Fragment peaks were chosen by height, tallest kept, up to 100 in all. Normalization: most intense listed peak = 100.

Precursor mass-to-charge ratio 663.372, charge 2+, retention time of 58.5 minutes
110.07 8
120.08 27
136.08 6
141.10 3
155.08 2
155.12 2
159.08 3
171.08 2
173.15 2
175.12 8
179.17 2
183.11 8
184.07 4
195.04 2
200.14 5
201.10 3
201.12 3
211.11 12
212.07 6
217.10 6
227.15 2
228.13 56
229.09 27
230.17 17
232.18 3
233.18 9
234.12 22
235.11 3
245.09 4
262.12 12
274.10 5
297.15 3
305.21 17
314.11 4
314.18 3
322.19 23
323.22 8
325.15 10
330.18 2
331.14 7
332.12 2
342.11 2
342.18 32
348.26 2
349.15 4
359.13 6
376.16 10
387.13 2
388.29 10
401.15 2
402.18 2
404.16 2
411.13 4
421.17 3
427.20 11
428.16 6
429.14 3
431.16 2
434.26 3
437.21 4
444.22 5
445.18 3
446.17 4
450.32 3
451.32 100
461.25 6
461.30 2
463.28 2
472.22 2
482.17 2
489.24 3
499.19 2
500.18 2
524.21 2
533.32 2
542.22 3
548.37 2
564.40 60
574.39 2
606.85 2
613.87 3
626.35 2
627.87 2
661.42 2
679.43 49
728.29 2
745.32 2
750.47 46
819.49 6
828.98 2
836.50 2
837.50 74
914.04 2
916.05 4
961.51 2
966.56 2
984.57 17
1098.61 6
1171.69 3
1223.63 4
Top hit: INNFSADIK[TMTpro] - confident, 99%
Matched intensity: 71% | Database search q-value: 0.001 | Protein match: Plastin-3 (PLS3, P13797) | Location: 289-297 | Measured neutral mass: 1324.729 Da | Residues the ladder does not order: I1-N2
Identified fragments: 451.32 y1, 564.40 y2, 679.43 y3, 750.47 y4, 837.50 y5, 984.57 y6, 1098.61 y7, 228.13 b2, 342.18 b3, 489.24 b4, 661.42 y3-H2O, 819.49 y5-H2O, 966.56 y6-H2O, 211.11 b2-NH3, 325.15 b3-NH3, 472.22 b4-NH3, 745.32 b7-NH3, 200.14 a2, 314.18 a3, 461.25 a4, 159.08 int SA, 201.10 int NN-CO, 217.10 int FS-H2O, 229.09 int NN, 234.12 int NF-CO, 235.11 int FS, 262.12 int NF, 274.10 int SAD, 331.14 int NFS-H2O, 349.15 int NFS, 376.16 int NNF, 421.17 int FSAD, 120.08 imm. F, 305.21 intact tag

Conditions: The sample was prepared from Homo sapiens. The protein sample was treated with trypsin for digestion. For these measurements the instrument was Orbitrap Exploris 480 and fragmentation was done by HCD.